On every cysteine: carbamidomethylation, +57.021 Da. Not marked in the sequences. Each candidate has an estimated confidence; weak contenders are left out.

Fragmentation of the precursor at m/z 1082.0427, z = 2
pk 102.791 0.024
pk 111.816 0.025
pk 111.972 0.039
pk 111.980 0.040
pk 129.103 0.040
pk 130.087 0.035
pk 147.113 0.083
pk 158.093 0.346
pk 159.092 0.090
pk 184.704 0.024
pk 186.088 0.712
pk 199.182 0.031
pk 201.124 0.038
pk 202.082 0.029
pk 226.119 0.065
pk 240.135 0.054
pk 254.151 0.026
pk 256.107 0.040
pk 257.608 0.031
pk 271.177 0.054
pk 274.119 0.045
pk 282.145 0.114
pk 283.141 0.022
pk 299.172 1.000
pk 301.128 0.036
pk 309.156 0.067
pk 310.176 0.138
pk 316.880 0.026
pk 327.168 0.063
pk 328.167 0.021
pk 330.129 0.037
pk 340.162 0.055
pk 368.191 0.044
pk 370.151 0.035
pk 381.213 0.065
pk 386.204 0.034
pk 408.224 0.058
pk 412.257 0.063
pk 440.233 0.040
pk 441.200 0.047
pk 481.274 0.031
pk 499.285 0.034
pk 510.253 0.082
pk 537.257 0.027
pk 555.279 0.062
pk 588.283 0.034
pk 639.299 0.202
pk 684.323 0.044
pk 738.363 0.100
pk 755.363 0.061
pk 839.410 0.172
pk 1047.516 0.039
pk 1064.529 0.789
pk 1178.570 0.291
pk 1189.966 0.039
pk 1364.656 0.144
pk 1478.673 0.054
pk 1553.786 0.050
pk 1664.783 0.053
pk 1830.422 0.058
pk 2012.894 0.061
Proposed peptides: {"NAILSWNSVNPQTVEEAYK": 0.99}
Modified residues: none; Molecular formula: C96H147N25O32; Precursor mass error: +3.0 ppm; Bond coverage: 14 of 18; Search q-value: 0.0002; Protein match: Family 1 extracellular solute-binding protein (TPE_2451, S5ZWW4); Neutral mass: 2162.071 Da; Stretches of unproven order: N1-A2, W6-N7, S8-V9, P11-Q12
Ion assignments: 129.103 is y(1)-H2O, 130.087 is y(1)-NH3, 147.113 is y(1), 158.093 is a(2), 159.092 is imm. W, 186.088 is b(2), 201.124 is int(LS), 202.082 is int(NS), 226.119 is int(PQ), 256.107 is int(SW-H2O), 271.177 is a(3), 274.119 is int(SW), 282.145 is b(3)-NH3, 299.172 is b(3), 301.128 is int(WN), 309.156 is int(PQT-H2O), 310.176 is y(2), 327.168 is int(PQT), 330.129 is int(EEA), 340.162 is int(NPQ), 381.213 is y(3), 412.257 is b(4), 481.274 is b(5)-H2O, 499.285 is b(5), 510.253 is y(4), 555.279 is int(PQTVE), 639.299 is y(5), 684.323 is int(PQTVEE), 738.363 is y(6), 839.410 is y(7), 1047.516 is y(9)-NH3, 1064.529 is y(9), 1178.570 is y(10), 1364.656 is y(12), 1664.783 is y(14)

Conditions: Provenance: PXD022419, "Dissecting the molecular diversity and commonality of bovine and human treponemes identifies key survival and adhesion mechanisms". Sample conditions: organism: Treponema pedis; material: cell pellet. Enzyme used for proteolysis: trypsin. The instrument used was Q Exactive.